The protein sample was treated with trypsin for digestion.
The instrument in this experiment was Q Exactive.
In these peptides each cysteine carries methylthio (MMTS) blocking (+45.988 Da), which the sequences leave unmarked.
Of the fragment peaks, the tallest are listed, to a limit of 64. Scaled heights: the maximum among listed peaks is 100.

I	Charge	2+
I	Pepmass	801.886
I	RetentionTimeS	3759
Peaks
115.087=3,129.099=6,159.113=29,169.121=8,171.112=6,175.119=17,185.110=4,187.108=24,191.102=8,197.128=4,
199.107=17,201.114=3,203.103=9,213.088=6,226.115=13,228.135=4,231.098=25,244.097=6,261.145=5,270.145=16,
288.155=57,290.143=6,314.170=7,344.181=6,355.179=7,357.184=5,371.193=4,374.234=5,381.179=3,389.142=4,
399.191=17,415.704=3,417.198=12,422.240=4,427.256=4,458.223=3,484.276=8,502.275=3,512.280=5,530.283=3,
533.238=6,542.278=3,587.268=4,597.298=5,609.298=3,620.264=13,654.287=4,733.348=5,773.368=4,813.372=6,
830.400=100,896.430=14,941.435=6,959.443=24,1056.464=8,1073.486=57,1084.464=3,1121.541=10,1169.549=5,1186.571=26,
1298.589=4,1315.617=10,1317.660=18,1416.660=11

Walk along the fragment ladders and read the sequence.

At charge 2+, a precursor m/z of 801.886 gives a neutral mass of 1601.757 Da.

The y ions, taken from the C-terminus, build up from water plus a proton (19.018):
y1 175.119: +156.101 = R
y2 290.143: +115.024 = D
y(n) 620.264: +330.121 = residues not identified by this step
y(n) 733.348: +113.084 = L/I
y(n) 830.400: +97.052 = P
y(n) 959.443: +129.043 = E
y(n) 1073.486: +114.043 = N
y(n) 1186.571: +113.085 = L/I
y(n) 1315.617: +129.046 = E
y(n) 1416.660: +101.043 = T
Intact peptide (MH+) less the final y ion: 186.10 = a gap that could be S + V

b series, read from the N-terminus, beginning at a proton (1.007):
b2 187.108: +186.101 = a gap that could be S + V
b3 288.155: +101.047 = T
b4 417.198: +129.043 = E
b5 530.283: +113.085 = L/I
b7 773.368: +243.085 = a gap that could be D + Q, or E + N, or G + W

From these steps alone: (186.101 Da)TELNEPL(330.121 Da)DR. I and L are not distinguished.

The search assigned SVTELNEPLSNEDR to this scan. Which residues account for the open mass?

186.101 Da is SV, whose residues add up to 186.100.
330.121 Da is SNE, whose residues add up to 330.118.
Calculated mass 1601.753 Da; observed 1601.757 Da.

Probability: 99%
Ions assigned: 830.400: y7; 288.155: b3; 1073.486: y9; 159.113: a2; 1186.571: y10; 231.098: int. TE; 959.443: y8; 187.108: b2; 399.191: b4-H2O; 175.119: y1; 270.145: b3-H2O; 620.264: y5; 417.198: b4; 1416.660: y12; 1315.617: y11; 203.103: int. TE-CO; 1056.464: y9-NH3; 344.181: int. TEL; 941.435: y8-H2O; 213.088: int. TE-H2O; 813.372: y7-NH3; 290.143: y2; 733.348: y6; 1169.549: y10-NH3; 228.135: int. LN; 773.368: b7; 1298.589: y11-NH3; 415.704: y7^2; 530.283: b5; 458.223: int. TELN